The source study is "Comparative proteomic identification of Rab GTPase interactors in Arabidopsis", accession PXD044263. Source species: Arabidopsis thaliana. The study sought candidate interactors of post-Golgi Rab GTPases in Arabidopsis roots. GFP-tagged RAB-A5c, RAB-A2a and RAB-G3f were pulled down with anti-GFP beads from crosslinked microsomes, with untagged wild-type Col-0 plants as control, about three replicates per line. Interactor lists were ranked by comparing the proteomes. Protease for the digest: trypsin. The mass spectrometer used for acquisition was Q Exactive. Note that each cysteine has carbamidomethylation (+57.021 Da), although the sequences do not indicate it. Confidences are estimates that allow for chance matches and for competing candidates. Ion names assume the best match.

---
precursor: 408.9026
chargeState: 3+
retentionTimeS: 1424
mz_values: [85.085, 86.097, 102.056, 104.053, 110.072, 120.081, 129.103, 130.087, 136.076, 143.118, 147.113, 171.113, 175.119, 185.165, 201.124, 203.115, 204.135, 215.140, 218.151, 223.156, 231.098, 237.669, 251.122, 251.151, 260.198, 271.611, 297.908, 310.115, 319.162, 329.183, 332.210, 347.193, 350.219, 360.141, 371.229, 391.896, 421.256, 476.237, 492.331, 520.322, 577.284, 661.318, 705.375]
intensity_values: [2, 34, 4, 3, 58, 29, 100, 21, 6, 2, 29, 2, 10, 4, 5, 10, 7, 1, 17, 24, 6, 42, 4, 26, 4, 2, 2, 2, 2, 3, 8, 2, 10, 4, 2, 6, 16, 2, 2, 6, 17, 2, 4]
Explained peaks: 147.113 [y1 +K] | 218.151 [y2 +A] | 347.193 [y3 +E] | 476.237 [y4 +E] | 577.284 [y5 +T] | 705.375 [y6 +K] | 251.151 [b2 +HL] | 350.219 [b3 +V] | 421.256 [b4 +A] | 520.322 [b5 +V] | 129.103 [y1-H2O] | 130.087 [y1-NH3] | 201.124 [y2-NH3] | 329.183 [y3-H2O] | 332.210 [b3-H2O] | 223.156 [a2] | 492.331 [a5] | 143.118 [int(VA-CO)] | 171.113 [int(VA)] | 231.098 [int(TE)] | 360.141 [int(TEE)] | 86.097 [immonium L/I] | 102.056 [immonium E] | 110.072 [immonium H]
Top candidate: HLVAVKTEEAK (prob. 99%)
PTMs: none
Elemental formula: C54H93N15O17
Calculated monoisotopic mass: 1223.6874 Da
Mass error: -1.2 ppm
Cleavages seen: 9 of 10
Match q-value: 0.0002
Protein: Ras-related protein RABA1a (RABA1A, P28185)
Location: 132-142
Organism: Arabidopsis thaliana